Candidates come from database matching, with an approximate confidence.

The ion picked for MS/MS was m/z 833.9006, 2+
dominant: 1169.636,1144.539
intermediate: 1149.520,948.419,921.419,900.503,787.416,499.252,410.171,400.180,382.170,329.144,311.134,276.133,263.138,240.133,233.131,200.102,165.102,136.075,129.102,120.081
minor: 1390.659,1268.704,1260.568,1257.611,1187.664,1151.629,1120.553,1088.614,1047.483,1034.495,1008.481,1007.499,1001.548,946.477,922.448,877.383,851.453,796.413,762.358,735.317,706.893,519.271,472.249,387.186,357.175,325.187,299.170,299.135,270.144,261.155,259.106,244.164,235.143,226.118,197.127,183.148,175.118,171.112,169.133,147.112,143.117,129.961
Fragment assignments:
175.118,y1 +R
519.271,y4 +QCI
762.358,y6 +QD
877.383,y7 +D
948.419,y8 +A
1047.483,y9 +V
1144.539,y10 +P
1257.611,y11 +L
263.138,b2 +YV
410.171,b3 +M(ox)
235.143,a2
136.075,Imm-Y
First choice: YVM(ox)LPVADQDQCIR
Match confidence: 0.99
PTMs: oxidation on M3
Chemical formula: C71H115N19O23S2
Calculated mass: 1665.7855 Da
Matched intensity: 26%
Cleavages seen: 9 of 13
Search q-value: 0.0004
Protein match: Haptoglobin (HP, P00738)
Species: Homo sapiens
Probable co-eluting peptide: EAQAVPATLPELEATK [z=2] - y1 147.112, b3 329.144, b4 400.180, b5 499.252, y7 787.416, y8 900.503, y9 1001.548, y11 1169.636, y12 1268.704

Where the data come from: The sample under study is from Homo sapiens. Experimental condition: material: brain tissue, Brodmann area 39; extract: sarkosyl-insoluble fraction; clinical group: progressive supranuclear palsy. Cleaved with trypsin. The peptide ions were fragmented by HCD; the mass spectrometer was Q Exactive HF.